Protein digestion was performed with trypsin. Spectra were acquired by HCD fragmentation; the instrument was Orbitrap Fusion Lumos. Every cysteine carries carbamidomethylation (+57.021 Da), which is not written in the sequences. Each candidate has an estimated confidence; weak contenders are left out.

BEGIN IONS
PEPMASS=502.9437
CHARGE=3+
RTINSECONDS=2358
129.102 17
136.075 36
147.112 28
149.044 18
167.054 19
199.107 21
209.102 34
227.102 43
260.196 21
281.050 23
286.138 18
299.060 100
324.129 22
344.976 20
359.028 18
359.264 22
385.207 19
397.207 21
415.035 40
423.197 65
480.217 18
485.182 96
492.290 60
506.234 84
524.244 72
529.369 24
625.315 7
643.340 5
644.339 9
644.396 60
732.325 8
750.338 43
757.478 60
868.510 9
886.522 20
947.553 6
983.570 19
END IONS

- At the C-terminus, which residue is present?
  It is lysine (K).

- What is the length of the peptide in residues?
  The peptide has 14 residues.

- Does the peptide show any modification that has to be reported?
  Negative.

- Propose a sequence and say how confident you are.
  HADVTPELDAVVLK
Reliability: 0.99

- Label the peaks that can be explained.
    129.102 y1-H2O
  147.112 y1
  199.107 internal-TP
  209.102 b2
  227.102 internal-PE
  260.196 y2
  286.138 internal-ADV
  324.129 b3
  359.264 y3
  385.207 internal-DAVV
  423.197 b4
  492.290 y9²⁺
  506.234 b5-H2O
  524.244 b5
  529.369 y5
  625.315 internal-PELDAV
  644.396 y6
  732.325 b7-H2O
  750.338 b7
  757.478 y7
  868.510 y8-H2O
  886.522 y8
  983.570 y9

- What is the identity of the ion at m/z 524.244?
  The signal at m/z 524.244 is annotated b5: the first 5 residues (HADVT), charge 1+.

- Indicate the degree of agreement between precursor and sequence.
  m/z (calc) = 502.9436; error = +0.2 ppm.